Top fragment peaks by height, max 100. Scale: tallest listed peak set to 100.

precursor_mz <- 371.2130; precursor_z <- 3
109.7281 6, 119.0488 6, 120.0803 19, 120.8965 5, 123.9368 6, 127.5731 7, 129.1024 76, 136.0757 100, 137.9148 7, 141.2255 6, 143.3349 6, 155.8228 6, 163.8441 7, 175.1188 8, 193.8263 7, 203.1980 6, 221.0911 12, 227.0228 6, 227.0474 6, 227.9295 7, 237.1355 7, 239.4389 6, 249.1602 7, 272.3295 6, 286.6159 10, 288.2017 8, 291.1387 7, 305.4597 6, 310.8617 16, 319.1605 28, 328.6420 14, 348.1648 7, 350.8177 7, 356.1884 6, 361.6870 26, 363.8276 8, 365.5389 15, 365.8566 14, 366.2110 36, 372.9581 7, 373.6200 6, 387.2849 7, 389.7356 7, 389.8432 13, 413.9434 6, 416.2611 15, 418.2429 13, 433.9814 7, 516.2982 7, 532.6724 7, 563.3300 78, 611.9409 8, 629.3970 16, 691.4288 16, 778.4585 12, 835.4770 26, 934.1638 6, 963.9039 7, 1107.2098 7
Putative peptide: IYGSKFQLR (99%)
Elemental formula: C52H82N14O13 | Bonds covered: 7 of 8 | Protein: Ribonuclease P protein subunit p29 (POP4, O95707) | Protein positions: 195-203 | Taxon: Homo sapiens | Neutral mass: 1110.617 Da
Peak identities:
- 120.08: imm(F)
- 136.08: imm(Y)
- 175.12: y(1)
- 249.16: a(2)
- 288.20: y(2)
- 365.54: prec-NH3^3
- 389.74: y(6)^2
- 416.26: y(3)
- 418.24: y(7)^2
- 563.33: y(4)
- 691.43: y(5)
- 778.46: y(6)
- 835.48: y(7)

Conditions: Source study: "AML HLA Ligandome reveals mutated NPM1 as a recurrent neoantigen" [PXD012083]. The sample is from Homo sapiens. The study profiles HLA class I and class II (HLA-DR) ligandomes of primary acute myeloid leukemia tumor samples and two AML cell lines to look for endogenous neoantigens from recurrent shared mutations such as NPM1. Thirteen patient PBMC samples were each measured three times with complementary acquisition methods on an Orbitrap Elite, and the cell lines were measured on a Fusion Lumos. Recorded for this sample: material: peripheral blood mononuclear cells; clinical group: acute myeloid leukemia; extract: HLA-bound peptides (immunoprecipitation). Was there a digestion step? No, the peptides were measured without protease treatment. The fragmentation method was HCD.